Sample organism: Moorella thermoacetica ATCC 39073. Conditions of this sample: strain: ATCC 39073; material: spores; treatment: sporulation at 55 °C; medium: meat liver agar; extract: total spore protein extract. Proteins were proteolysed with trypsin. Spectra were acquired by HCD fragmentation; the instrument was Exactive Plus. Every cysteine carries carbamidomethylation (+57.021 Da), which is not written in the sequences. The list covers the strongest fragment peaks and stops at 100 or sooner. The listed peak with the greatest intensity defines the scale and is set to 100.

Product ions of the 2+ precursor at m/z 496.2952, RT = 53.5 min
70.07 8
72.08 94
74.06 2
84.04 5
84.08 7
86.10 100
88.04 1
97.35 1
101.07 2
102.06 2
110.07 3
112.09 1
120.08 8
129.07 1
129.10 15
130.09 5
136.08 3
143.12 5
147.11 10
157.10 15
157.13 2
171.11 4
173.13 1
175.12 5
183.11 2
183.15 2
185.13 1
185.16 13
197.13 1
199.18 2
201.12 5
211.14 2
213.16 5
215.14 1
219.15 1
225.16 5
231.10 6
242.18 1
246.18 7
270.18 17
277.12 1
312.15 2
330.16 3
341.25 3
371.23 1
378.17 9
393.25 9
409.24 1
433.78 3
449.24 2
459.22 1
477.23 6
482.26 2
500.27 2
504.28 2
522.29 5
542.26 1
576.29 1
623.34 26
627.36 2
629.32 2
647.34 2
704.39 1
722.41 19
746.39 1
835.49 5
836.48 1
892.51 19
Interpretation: VGLVTEFVK [99%]
Theoretical neutral mass: 990.5750 Da; Precursor error: +0.9 ppm; Bond coverage: 8 of 8; Residues the ladder does not order: none
Fragment matches:
* 147.11 = y1 +K
* 246.18 = y2 +V
* 393.25 = y3 +F
* 522.29 = y4 +E
* 623.34 = y5 +T
* 722.41 = y6 +V
* 835.49 = y7 +L
* 892.51 = y8 +G
* 157.10 = b2 +VG
* 270.18 = b3 +L
* 130.09 = y1-17
* 504.28 = y4-18
* 704.39 = y6-18
* 409.24 = y7-18^2
* 129.10 = a2
* 242.18 = a3
* 143.12 = internal GL-28
* 171.11 = internal GL
* 173.13 = internal VT-28
* 183.11 = internal VT-18
* 185.16 = internal LV-28
* 201.12 = internal VT
* 213.16 = internal LV
* 231.10 = internal TE
* 277.12 = internal EF
* 312.15 = internal VTE-18
* 330.16 = internal VTE
* 371.23 = internal GLVT
* 378.17 = internal TEF
* 477.23 = internal VTEF
* 72.08 = V immonium
* 74.06 = T immonium
* 84.04 = E-18 immonium
* 84.08 = K-17 immonium
* 86.10 = L/I immonium
* 102.06 = E immonium
* 120.08 = F immonium